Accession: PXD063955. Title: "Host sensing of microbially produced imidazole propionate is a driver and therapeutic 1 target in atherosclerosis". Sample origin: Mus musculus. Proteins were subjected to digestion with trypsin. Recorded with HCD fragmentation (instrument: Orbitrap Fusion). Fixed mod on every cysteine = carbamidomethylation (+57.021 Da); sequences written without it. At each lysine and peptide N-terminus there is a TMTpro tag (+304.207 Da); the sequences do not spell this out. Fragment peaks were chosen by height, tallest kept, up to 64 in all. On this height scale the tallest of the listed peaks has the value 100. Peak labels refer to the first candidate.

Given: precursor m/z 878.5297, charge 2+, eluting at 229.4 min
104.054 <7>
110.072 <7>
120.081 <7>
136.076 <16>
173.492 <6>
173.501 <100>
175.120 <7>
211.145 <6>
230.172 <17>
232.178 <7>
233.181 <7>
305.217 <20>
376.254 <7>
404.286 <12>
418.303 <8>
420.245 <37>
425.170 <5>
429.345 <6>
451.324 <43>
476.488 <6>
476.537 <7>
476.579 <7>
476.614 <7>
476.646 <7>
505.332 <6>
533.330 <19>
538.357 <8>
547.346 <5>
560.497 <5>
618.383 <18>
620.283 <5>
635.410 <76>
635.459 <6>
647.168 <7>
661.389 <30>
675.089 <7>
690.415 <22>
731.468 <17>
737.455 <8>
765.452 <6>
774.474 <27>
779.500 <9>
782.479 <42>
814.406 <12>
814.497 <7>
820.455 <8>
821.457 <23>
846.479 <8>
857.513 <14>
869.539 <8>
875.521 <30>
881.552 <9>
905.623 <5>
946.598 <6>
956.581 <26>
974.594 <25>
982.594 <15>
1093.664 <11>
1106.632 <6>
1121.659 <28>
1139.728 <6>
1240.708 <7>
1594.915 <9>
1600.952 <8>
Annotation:
451.324 → y1
538.357 → y2
635.410 → y3
782.479 → y4
881.552 → y5
982.594 → y6
420.245 → b1
533.330 → b2
661.389 → b3
774.474 → b4
875.521 → b5
974.594 → b6
1121.659 → b7
618.383 → y3-NH3
765.452 → y4-NH3
857.513 → b5-H2O
956.581 → b6-H2O
505.332 → a2
946.598 → a6
1093.664 → a7
120.081 → imm(F)
305.217 → whole tag
Possible identities: {"DIQLTVFPSK": 0.99}
Mods: only the fixed ones
Chemical formula: C69[13C]14H136N14[15N]4O22
Intensity explained: 53%
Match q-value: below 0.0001
Taxon: Mus musculus
Neutral mass: 1755.045 Da
Order not fixed by the main ion series: none